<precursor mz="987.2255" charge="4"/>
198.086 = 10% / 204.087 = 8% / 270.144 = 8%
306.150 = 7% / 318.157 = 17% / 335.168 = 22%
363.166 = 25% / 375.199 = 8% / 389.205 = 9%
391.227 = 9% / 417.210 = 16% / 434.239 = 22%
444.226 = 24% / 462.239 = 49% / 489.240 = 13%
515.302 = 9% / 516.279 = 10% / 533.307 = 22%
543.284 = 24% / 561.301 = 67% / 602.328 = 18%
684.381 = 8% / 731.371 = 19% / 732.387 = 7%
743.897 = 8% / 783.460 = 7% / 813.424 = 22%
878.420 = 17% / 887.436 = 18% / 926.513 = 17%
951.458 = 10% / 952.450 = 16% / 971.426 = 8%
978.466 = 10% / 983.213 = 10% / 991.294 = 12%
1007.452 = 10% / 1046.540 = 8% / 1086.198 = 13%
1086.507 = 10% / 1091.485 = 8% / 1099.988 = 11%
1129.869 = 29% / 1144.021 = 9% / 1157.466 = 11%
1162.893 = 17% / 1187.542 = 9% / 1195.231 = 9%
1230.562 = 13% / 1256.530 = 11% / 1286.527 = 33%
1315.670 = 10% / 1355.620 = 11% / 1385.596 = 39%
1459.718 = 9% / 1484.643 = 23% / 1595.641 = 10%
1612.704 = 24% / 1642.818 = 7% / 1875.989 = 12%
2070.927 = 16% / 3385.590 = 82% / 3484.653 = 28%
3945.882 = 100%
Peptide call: GSAFVVPPGHPVVEISSSQGSSNLQVVC(+305.07)FEINAER, probability 0.85; else something else, probability 0.15
Chemical formula: C169H265N47O58S2
Neutral mass: 3944.873 Da
Order not shown by the fragments: G1-F4, P7-P11, V12-I15, S21-L24, A33-R35
Ions assigned:
198.086 = 10% [b3-H2O] / 204.087 = 8% [unassigned] / 270.144 = 8% [unassigned]
306.150 = 7% [unassigned] / 318.157 = 17% [unassigned] / 335.168 = 22% [unassigned]
363.166 = 25% [b4] / 375.199 = 8% [y3] / 389.205 = 9% [unassigned]
391.227 = 9% [unassigned] / 417.210 = 16% [unassigned] / 434.239 = 22% [a5]
444.226 = 24% [b5-H2O] / 462.239 = 49% [b5] / 489.240 = 13% [y4]
515.302 = 9% [unassigned] / 516.279 = 10% [unassigned] / 533.307 = 22% [a6]
543.284 = 24% [b6-H2O] / 561.301 = 67% [b6] / 602.328 = 18% [y5]
684.381 = 8% [unassigned] / 731.371 = 19% [y6] / 732.387 = 7% [unassigned]
743.897 = 8% [b15++] / 783.460 = 7% [unassigned] / 813.424 = 22% [unassigned]
878.420 = 17% [y7] / 887.436 = 18% [unassigned] / 926.513 = 17% [unassigned]
951.458 = 10% [unassigned] / 952.450 = 16% [unassigned] / 971.426 = 8% [unassigned]
978.466 = 10% [unassigned] / 983.213 = 10% [unassigned] / 991.294 = 12% [unassigned]
1007.452 = 10% [y15++] / 1046.540 = 8% [b11] / 1086.198 = 13% [unassigned]
1086.507 = 10% [unassigned] / 1091.485 = 8% [y17-NH3++] / 1099.988 = 11% [y17++]
1129.869 = 29% [unassigned] / 1144.021 = 9% [unassigned] / 1157.466 = 11% [unassigned]
1162.893 = 17% [unassigned] / 1187.542 = 9% [unassigned] / 1195.231 = 9% [y31+++]
1230.562 = 13% [y20++] / 1256.530 = 11% [unassigned] / 1286.527 = 33% [y8]
1315.670 = 10% [unassigned] / 1355.620 = 11% [unassigned] / 1385.596 = 39% [y9]
1459.718 = 9% [unassigned] / 1484.643 = 23% [y10] / 1595.641 = 10% [unassigned]
1612.704 = 24% [y11] / 1642.818 = 7% [unassigned] / 1875.989 = 12% [b19]
2070.927 = 16% [y16] / 3385.590 = 82% [y29] / 3484.653 = 28% [y30]
3945.882 = 100% [prec]

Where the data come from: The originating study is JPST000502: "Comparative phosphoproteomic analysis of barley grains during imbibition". Protease used: trypsin. Instrument used: TripleTOF 5600.